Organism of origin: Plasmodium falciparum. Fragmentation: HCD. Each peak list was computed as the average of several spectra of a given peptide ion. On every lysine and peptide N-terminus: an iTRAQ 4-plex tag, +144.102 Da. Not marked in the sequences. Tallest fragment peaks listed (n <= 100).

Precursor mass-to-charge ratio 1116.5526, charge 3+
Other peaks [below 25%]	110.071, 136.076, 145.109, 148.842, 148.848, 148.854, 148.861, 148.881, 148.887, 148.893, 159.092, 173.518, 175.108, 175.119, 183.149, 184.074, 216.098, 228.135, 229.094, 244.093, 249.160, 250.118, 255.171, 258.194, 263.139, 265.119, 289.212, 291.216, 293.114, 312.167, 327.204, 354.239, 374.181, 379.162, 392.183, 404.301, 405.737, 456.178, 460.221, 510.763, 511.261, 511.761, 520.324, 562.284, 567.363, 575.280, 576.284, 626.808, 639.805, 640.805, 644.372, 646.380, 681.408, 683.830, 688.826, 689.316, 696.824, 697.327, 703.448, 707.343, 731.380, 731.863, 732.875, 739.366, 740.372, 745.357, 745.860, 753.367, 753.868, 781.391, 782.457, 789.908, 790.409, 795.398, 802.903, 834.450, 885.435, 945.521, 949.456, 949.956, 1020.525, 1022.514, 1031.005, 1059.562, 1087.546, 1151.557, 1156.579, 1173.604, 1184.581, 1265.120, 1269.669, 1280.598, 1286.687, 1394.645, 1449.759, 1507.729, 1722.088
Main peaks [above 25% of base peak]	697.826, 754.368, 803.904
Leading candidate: NDKFNDEENLVYEYINNYTNYLK (prob. 99%)
PTMs: only the fixed ones; Theoretical neutral mass: 3346.6359 Da; Explained intensity: 70%; Order taken from the database: N1-D2, F4-D6
Assigned peaks:
291.216 y1
404.301 y2
567.363 y3
681.408 y4
782.457 y5
945.521 y6
1059.562 y7
1173.604 y8
1286.687 y9
1449.759 y10
789.908 y11(2+)
374.181 b2
646.380 b3
1022.514 b6
511.761 b6(2+)
1151.557 b7
576.284 b7(2+)
1280.598 b8
640.805 b8(2+)
1394.645 b9
697.826 b9(2+)
1507.729 b10
754.368 b10(2+)
803.904 b11(2+)
885.435 b12(2+)
949.956 b13(2+)
1156.579 y8-NH3
1269.669 y9-NH3
781.391 y11-NH3(2+)
688.826 b9-H2O(2+)
689.316 b9-NH3(2+)
745.357 b10-H2O(2+)
745.860 b10-NH3(2+)
216.098 int. TN
228.135 int. NL
229.094 int. NN
244.093 int. EN
263.139 int. VY
265.119 int. YT
293.114 int. YE
327.204 int. NLV
379.162 int. NYT
392.183 int. VYE
456.178 int. YEY
136.076 Y immonium
145.109 intact tag
790.409 y11(2+)+i